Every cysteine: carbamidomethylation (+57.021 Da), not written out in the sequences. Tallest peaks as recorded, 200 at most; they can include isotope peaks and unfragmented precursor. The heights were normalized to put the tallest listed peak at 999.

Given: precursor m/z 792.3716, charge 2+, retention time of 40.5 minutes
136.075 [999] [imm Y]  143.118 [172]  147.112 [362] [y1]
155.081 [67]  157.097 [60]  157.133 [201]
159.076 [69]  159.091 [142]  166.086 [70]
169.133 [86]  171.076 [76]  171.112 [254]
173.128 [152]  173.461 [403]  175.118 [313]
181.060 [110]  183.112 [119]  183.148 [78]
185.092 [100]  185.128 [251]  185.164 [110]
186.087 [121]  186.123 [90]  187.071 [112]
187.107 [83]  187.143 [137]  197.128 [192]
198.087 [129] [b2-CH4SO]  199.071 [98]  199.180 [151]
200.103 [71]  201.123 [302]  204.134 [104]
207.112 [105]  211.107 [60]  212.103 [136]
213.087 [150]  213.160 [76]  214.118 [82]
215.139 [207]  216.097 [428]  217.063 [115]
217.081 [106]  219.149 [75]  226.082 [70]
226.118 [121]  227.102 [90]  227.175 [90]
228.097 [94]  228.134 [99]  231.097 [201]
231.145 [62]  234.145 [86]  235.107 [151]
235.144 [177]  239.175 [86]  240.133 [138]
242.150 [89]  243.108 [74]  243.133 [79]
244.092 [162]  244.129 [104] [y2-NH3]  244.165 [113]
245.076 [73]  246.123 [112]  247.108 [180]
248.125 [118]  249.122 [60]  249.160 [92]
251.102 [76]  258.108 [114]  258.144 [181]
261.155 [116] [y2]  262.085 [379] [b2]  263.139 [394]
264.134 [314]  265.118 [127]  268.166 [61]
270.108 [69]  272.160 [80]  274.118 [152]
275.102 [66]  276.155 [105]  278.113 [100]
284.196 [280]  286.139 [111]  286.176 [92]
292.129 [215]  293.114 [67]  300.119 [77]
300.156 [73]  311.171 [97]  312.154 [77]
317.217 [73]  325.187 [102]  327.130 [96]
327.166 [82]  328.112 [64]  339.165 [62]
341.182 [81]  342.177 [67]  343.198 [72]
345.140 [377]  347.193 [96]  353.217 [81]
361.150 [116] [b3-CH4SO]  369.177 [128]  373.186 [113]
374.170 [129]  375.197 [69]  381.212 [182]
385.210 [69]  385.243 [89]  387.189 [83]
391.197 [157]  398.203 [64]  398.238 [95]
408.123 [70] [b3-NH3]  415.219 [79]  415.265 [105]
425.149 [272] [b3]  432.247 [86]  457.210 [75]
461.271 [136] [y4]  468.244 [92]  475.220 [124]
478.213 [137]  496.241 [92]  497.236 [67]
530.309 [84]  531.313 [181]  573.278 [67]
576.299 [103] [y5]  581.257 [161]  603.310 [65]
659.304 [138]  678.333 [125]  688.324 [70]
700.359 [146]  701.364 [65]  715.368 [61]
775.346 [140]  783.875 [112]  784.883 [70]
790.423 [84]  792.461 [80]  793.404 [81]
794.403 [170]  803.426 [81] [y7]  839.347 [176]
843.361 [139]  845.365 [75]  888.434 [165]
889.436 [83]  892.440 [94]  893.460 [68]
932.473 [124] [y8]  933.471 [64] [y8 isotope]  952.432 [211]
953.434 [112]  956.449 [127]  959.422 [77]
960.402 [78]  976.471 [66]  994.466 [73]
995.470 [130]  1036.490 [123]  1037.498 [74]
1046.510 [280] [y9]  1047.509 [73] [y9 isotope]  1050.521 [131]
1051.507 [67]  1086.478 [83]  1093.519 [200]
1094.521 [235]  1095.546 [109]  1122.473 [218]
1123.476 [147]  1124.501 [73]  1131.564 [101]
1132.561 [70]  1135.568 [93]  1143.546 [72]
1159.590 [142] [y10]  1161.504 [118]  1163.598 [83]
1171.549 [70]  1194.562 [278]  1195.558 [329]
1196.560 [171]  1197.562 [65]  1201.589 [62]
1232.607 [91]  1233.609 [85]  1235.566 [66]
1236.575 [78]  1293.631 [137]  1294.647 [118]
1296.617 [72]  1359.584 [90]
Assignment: M(+15.99)NYLNENIDSLNK - 0.99
Formula: C66H106N18O25S; Theoretical neutral mass: 1582.7297 Da; Error: -0.7 ppm; Matched intensity: 14%; Backbone bonds with an ion: 9 of 12; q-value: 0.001; Order not fixed by the main ion series: M1-N2, N7-I8, S10-L11

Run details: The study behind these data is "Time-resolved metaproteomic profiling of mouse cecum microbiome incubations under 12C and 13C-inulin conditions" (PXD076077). Proteolysis was carried out with trypsin. Data were collected with HCD fragmentation on Orbitrap Fusion.